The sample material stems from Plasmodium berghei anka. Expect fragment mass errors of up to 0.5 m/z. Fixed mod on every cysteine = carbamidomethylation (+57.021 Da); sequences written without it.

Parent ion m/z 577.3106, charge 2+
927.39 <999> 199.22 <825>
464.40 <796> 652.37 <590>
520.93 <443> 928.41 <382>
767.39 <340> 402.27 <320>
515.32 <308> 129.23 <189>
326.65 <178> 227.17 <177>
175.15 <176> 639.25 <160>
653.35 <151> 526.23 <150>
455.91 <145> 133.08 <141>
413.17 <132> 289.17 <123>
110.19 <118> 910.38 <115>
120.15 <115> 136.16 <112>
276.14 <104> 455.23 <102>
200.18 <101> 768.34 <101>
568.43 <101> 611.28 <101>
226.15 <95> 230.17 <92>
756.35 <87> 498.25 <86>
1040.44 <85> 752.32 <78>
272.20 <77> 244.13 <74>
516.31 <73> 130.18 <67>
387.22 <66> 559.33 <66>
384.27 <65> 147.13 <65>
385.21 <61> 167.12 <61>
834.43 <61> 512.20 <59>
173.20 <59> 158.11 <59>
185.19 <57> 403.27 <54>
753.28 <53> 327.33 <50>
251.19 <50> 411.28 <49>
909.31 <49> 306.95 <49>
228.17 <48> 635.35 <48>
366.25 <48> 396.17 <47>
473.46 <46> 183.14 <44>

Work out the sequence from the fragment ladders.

Precursor m/z 577.3106 at 2+ works out to 1152.607 Da neutral mass.

For the y series, read from the C-terminus and start from water plus a proton (19.018):
y1 175.15: +156.13 = R
y2 289.17: +114.02 = N
y3 402.27: +113.10 = L/I
y4 515.32: +113.05 = L/I
y5 652.37: +137.05 = H
y6 767.39: +115.02 = D
y7 927.39: +160.00 = C(+57.02)
y8 1040.44: +113.05 = L/I
Beyond the last y ion, up to the whole peptide (MH+): 113.17 = L/I

b series | from N-terminus | start H+ (1.007):
b2 227.17: +226.16 = a gap (could be E + P, or L/I + L/I, in either order)
b3 387.22: +160.05 = C(+57.02)
b5 639.25: +252.03 = a gap (could be D + H, in either order)
b6 752.32: +113.07 = L/I
The last b ion falls 383.28 short of MH+ minus water, which corresponds to a stretch that the mass alone does not identify

The matched sequence, LICDHIINR, has a theoretical mass of 1152.607 Da. Telling L from I takes more than these masses.

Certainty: 99%
Marked peaks: 110.19 -> H immonium; 158.11 -> y1-NH3; 175.15 -> y1; 199.22 -> a2; 227.17 -> b2; 272.20 -> y2-NH3; 289.17 -> y2; 326.65 -> y5²⁺; 387.22 -> b3; 402.27 -> y3; 403.27 -> y3+i; 455.23 -> y7-H2O²⁺; 464.40 -> y7²⁺; 498.25 -> y4-NH3; 515.32 -> y4; 516.31 -> y4+i; 520.93 -> y8²⁺; 568.43 -> precursor-H2O²⁺; 611.28 -> a5; 635.35 -> y5-NH3; 639.25 -> b5; 652.37 -> y5; 653.35 -> y5+i; 752.32 -> b6; 767.39 -> y6; 768.34 -> y6+i; 910.38 -> y7-NH3; 927.39 -> y7; 928.41 -> y7+i; 1040.44 -> y8